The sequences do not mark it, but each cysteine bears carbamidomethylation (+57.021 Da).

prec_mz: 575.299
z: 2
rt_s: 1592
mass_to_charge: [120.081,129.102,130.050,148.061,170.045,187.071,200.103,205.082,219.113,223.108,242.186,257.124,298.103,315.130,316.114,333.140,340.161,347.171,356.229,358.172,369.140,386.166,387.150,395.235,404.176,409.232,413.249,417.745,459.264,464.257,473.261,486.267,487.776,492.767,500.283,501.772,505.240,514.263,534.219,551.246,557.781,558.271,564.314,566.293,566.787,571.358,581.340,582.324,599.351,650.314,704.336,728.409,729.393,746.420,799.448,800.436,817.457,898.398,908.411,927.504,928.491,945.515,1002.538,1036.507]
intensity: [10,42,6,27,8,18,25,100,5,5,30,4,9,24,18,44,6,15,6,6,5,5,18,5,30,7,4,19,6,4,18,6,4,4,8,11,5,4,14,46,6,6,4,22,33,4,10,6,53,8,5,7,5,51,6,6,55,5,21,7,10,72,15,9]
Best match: LKNGSVFAQGE
ID confidence: 0.99
Chemical formula: C50H80N14O17
Calculated mass: 1148.5826 Da
Bonds covered: 10 of 10
Fragment assignments: [(120.081, "immonium F"), (130.050, "y(1)-H2O"), (148.061, "y(1)"), (187.071, "y(2)-H2O"), (200.103, "int. AQ"), (205.082, "y(2)"), (219.113, "int. FA"), (242.186, "b(2)"), (257.124, "int. AQG"), (315.130, "y(3)-H2O"), (316.114, "y(3)-NH3"), (333.140, "y(3)"), (347.171, "int. FAQ"), (356.229, "b(3)"), (358.172, "int. NGSV"), (386.166, "y(4)-H2O"), (387.150, "y(4)-NH3"), (404.176, "y(4)"), (409.232, "b(8)^2"), (413.249, "b(4)"), (464.257, "b(9)-H2O^2"), (473.261, "b(9)^2"), (492.767, "b(10)-H2O^2"), (500.283, "b(5)"), (501.772, "b(10)^2"), (534.219, "y(5)-NH3"), (551.246, "y(5)"), (566.293, "p-H2O^2"), (566.787, "p-NH3^2"), (571.358, "a(6)"), (581.340, "b(6)-H2O"), (582.324, "b(6)-NH3"), (599.351, "b(6)"), (650.314, "y(6)"), (728.409, "b(7)-H2O"), (729.393, "b(7)-NH3"), (746.420, "b(7)"), (799.448, "b(8)-H2O"), (800.436, "b(8)-NH3"), (817.457, "b(8)"), (908.411, "y(9)"), (927.504, "b(9)-H2O"), (928.491, "b(9)-NH3"), (945.515, "b(9)"), (1002.538, "b(10)"), (1036.507, "y(10)")]

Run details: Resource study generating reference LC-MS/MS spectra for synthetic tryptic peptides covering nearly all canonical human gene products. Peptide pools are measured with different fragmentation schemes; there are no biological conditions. Sample conditions: run type: standard. Fragmented by HCD. Sample: chemically synthesised peptides.